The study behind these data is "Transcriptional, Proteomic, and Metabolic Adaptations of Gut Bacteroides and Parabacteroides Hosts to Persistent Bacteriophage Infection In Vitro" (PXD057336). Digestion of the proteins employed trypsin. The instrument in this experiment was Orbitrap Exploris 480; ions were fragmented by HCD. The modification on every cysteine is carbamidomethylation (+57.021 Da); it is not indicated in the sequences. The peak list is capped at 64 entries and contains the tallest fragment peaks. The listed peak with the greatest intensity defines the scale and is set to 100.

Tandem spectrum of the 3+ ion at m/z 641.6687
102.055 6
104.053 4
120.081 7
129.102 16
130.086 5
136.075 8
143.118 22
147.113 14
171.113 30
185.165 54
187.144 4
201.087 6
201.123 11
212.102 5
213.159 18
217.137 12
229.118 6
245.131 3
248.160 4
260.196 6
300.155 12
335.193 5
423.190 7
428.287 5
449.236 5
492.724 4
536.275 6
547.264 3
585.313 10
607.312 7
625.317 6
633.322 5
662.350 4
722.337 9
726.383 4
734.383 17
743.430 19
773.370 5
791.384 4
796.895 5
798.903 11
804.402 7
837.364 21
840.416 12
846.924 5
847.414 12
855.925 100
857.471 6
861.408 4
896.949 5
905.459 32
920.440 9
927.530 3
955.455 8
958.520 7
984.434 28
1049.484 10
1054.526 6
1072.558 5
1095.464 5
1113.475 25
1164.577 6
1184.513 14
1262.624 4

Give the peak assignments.
102.055 -> Imm-E | 120.081 -> Imm-F | 129.102 -> y1-H2O | 130.086 -> y1-NH3 | 136.075 -> Imm-Y | 147.113 -> y1 | 185.165 -> a2 | 213.159 -> b2 | 248.160 -> y2 | 335.193 -> y3 | 449.236 -> y4 | 547.264 -> int(NEFR) | 662.350 -> y6 | 734.383 -> y12 2+ | 791.384 -> y7 | 798.903 -> y13 2+ | 846.924 -> y14-H2O 2+ | 847.414 -> y14-NH3 2+ | 855.925 -> y14 2+ | 896.949 -> y15-NH3 2+ | 905.459 -> y15 2+

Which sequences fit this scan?
- IVNEFRPLYENVNSTK (confidence 99%)
Likely also present: VAEFDDALM[+15.9949]EK/2 at m/z 642.29, with 171.113 -> b2 | 300.155 -> b3 | 423.190 -> y3 | 536.275 -> y4 | 607.312 -> y5 | 722.337 -> y6 | 837.364 -> y7 | 984.434 -> y8 | 1113.475 -> y9 | 1184.513 -> y10